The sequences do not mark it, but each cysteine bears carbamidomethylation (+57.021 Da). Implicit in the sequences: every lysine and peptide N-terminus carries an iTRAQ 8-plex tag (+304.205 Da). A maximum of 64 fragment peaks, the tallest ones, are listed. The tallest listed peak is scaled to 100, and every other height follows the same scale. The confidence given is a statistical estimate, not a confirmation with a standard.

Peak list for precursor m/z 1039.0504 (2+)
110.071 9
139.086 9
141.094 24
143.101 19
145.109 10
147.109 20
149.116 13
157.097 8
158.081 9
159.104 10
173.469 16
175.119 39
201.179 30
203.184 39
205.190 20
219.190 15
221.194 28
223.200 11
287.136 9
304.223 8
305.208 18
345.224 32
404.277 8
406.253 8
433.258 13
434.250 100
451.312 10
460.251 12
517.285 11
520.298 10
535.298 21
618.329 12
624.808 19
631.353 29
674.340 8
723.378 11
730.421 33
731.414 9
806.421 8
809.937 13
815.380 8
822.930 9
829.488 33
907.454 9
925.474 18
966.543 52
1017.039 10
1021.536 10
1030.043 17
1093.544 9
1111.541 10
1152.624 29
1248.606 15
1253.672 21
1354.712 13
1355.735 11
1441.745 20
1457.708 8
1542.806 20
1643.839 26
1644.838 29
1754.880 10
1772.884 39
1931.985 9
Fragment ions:
175.119  y1
345.224  y3
631.353  y6
730.421  y7
829.488  y8
966.543  y9
1152.624  y10
1253.672  y11
1354.712  y12
1441.745  y13
1542.806  y14
1643.839  y15
434.250  b1
535.298  b2
723.378  b4
925.474  b6
1111.541  b7
1248.606  b8
624.808  b8++
674.340  b9++
517.285  b2-H2O
618.329  b3-H2O
806.421  b5-H2O
907.454  b6-H2O
1093.544  b7-H2O
1644.838  b12-NH3
406.253  a1
1030.043  parent-H2O++
287.136  int. SQA
110.071  immonium H
Peptide matches:
  ETTSTTWHVVSQAVAR: 99%
Mods: only the fixed ones | Theoretical neutral mass: 2076.0907 Da | Precursor mass error: -2.1 ppm | Bonds covered: 12 of 15 | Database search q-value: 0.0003 | Precursor neutral mass: 2076.086 Da | Residues whose order the peaks leave open: S11-A13, V14-A15

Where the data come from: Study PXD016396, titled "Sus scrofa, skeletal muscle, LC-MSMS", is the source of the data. In terms of species, the sample is from Sus scrofa domesticus. Weaned piglets were fed a control diet (1.31% lysine), a lysine-deficient diet (0.83%), or a lysine-deficient diet followed by rescue with the control level, to test whether satellite cells and the mTORC1 pathway mediate lysine-driven muscle growth. Longissimus dorsi muscle from day 28 was analysed by 8-plex iTRAQ proteomics, with the three diet groups multiplexed in each run. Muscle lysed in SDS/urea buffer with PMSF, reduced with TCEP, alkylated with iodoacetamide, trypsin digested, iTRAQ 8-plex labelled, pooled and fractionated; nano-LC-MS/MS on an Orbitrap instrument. Recorded for this sample: run type: fraction series; strain: Duroc x Landrace x Large White crossbred; material: longissimus dorsi skeletal muscle; multiplexed diets: control (1.31% lysine), lysine deficiency (0.83% lysine), lysine rescue, pooled reference; fraction: 8. The proteins were cleaved with trypsin. The instrument in this experiment was Orbitrap Fusion; ions were fragmented by HCD.